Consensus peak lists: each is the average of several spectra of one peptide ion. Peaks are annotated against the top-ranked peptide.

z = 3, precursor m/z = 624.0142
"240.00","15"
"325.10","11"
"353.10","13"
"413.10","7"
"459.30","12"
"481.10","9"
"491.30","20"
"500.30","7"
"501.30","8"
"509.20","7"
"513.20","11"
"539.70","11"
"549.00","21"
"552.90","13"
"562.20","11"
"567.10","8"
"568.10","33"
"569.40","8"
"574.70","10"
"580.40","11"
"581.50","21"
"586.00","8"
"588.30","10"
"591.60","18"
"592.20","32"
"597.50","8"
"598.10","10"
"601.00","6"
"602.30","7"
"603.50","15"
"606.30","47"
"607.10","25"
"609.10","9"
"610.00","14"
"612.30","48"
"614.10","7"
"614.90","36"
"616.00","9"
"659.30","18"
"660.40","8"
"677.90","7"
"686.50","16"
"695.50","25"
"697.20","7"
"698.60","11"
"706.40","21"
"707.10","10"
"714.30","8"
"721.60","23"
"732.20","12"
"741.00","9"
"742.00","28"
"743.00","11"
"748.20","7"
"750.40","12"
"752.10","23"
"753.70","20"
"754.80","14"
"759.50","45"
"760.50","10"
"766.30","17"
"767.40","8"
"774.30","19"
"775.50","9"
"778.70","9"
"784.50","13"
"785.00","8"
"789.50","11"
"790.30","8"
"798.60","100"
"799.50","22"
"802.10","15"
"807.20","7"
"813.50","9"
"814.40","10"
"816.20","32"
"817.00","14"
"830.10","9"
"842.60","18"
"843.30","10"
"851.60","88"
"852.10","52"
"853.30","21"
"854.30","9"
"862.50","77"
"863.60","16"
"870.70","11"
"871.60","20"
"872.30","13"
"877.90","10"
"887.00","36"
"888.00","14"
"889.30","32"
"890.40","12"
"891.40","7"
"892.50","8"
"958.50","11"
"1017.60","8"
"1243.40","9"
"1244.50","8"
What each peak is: y4+ (459.30), y5+ +E (588.30), y6+ +A (659.30), y7+ +D (774.30), y8+ +D (889.30), y9+ +K (1017.60), y9++ (509.20), y10++ +S (552.90), y11++ +V (602.30), y13++ +EG (695.50), y14++ +K (759.50), y15++ +L (816.20), y16++ +A (851.60), y16+++ (568.10), y17++ +A (887.00), b3+ +PAA (240.00), b4+ +L (353.10), b8+ (766.30), b10++ +SK (491.30), b11++ +D (549.00), b12++ +D (606.30), b14++ +AE (706.40), b15++ +A (742.00), b16++ +L (798.60), b17++ +K (862.50), y9-H2O++ (500.30), b12-H2O++ (597.50), y6+ isotope (660.40), b8+ isotope (767.40), y8+ isotope (890.40)
Best match: PAALKEGVSKDDAEALKK, probability 0.99
Elemental formula: C81H140N22O28
Intensity explained: 45%
Taxon: Escherichia coli
Order not shown by the fragments: E6-G7

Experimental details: Source organism: Escherichia coli. Ions fragmented via CID. MS2 resolution: low (0.5 m/z tolerance).